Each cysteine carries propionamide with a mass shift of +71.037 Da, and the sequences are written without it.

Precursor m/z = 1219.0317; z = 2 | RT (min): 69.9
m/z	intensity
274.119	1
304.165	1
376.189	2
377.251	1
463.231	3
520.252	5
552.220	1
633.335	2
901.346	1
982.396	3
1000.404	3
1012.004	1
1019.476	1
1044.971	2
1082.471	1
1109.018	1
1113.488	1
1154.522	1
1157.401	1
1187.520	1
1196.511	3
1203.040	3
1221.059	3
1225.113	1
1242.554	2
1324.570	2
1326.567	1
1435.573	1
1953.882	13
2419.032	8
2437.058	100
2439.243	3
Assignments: 376.189 y3, 463.231 y4, 520.252 y5, 633.335 y6, 1082.471 y9, 1196.511 y10, 1324.570 y11, 1154.522 y19^2, 901.346 b7, 1000.404 b8, 1113.488 b9, 982.396 b8-H2O, 2437.058 p
Candidate sequences: {"EGYCFTEVLQNM(+15.99)CQIGSSNR": "high, 99%"}
Modified residues: oxidation on M12
Calculated monoisotopic mass: 2436.0508 Da
Precursor mass error: -0.8 ppm
Cleavages seen: 10 of 19
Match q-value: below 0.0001
Stretches of unproven order: G2-E7, M12-Q14, S18-R20

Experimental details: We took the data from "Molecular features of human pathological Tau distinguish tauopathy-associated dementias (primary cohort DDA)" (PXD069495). Sample organism: Homo sapiens. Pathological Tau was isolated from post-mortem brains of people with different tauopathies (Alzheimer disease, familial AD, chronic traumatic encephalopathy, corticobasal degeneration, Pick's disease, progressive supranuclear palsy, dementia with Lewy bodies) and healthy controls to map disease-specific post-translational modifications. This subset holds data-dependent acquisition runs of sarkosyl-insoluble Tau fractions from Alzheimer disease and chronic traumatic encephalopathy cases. The proteins were cleaved with trypsin. Spectra were acquired on timsTOF Pro.